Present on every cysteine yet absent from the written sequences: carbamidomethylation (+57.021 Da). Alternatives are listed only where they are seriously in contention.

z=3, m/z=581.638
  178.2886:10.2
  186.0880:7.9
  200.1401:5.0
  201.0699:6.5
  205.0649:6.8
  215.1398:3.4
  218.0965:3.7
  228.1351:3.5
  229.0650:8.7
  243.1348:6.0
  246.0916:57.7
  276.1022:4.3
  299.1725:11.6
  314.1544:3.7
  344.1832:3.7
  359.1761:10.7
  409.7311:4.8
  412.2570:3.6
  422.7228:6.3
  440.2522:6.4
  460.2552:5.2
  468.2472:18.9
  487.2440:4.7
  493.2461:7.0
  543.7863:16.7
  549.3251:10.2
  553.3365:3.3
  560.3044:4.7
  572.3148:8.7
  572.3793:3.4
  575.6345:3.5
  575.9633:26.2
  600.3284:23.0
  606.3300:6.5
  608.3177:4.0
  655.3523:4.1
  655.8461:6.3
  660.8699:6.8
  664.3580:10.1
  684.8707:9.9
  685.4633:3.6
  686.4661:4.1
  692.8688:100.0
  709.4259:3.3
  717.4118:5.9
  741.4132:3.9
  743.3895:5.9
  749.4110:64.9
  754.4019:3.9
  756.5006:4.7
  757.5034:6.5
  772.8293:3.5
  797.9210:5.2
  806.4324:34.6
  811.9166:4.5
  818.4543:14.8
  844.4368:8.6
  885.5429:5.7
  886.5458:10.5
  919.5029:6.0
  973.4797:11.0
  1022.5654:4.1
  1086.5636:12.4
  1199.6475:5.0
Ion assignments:
| m/z | ion |
|---|---|
| 692.8688 | y13 2+ |
| 749.4110 | y14 2+ |
| 246.0916 | b2 |
| 806.4324 | y15 2+ |
| 575.9633 | precursor-NH3 3+ |
| 600.3284 | y11 2+ |
| 543.7863 | y10 2+ |
| 1086.5636 | y10 |
| 299.1725 | int. IGQ |
| 973.4797 | y9 |
| 359.1761 | b3 |
| 664.3580 | y12 2+ |
| 229.0650 | b2-NH3 |
| 844.4368 | y8 |
| 186.0880 | int. GQ |
| 493.2461 | y5 |
| 205.0649 | int. GM[Oxidation] |
| 660.8699 | y13-CH4SO 2+ |
| 606.3300 | y6 |
| 655.8461 | y12-NH3 2+ |
| 422.7228 | y8 2+ |
| 243.1348 | int. LE |
| 717.4118 | y14-CH4SO 2+ |
| 743.3895 | y7 |
| 797.9210 | y15-NH3 2+ |
| 200.1401 | y2-H2O |
| 1199.6475 | y11 |
| 487.2440 | y9 2+ |
| 560.3044 | precursor-CH4SO 3+ |
| 276.1022 | int. GM[Oxidation]A |
| 1022.5654 | y10-CH4SO |
| 655.3523 | y12-H2O 2+ |
| 344.1832 | int. LET |
| 218.0965 | a2 |
| 412.2570 | int. IGQI |
| 228.1351 | int. NI |
| 575.6345 | precursor-H2O 3+ |
| 215.1398 | int. LE-CO |
Candidate peptides:
* MNIGQILETHLGM[Oxidation]AAK, 99%
Mods: oxidation on M13
Molecular formula: C74H127N21O23S2
Matched intensity: 75%
Bonds covered: 11 of 15
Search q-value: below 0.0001
Source protein: DNA-directed RNA polymerase subunit beta (rpoB, P0A8V4)
Residues: 1107-1122

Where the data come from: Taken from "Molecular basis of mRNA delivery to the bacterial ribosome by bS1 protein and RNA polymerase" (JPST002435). The biological material was derived from Escherichia coli. Sample details: fraction: peptide SEC fraction 10. Enzyme used for proteolysis: trypsin. Peptides were fragmented with HCD and the spectra were recorded on Orbitrap Fusion Lumos.